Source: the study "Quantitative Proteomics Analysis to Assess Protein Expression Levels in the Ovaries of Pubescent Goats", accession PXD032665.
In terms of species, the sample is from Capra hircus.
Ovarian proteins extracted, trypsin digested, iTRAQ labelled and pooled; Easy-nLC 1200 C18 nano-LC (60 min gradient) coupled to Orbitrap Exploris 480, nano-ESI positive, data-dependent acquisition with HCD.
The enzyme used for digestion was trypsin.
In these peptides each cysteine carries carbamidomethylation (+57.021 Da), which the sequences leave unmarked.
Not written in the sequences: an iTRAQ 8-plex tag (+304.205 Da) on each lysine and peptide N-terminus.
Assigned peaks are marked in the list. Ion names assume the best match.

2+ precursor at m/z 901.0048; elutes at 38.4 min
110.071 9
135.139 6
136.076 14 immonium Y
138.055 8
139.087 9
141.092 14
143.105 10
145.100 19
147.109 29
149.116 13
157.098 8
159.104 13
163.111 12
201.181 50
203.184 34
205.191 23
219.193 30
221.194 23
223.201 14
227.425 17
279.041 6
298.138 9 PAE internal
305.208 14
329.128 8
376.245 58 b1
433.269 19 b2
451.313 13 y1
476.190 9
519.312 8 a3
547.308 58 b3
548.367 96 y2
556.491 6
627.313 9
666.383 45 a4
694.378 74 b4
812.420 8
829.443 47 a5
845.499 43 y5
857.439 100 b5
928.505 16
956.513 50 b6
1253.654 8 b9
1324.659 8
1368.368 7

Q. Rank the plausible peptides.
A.
- AGNFYVPAEPK (99%)

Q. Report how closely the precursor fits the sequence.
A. Theory gives m/z 901.0088; the error is then -4.5 ppm.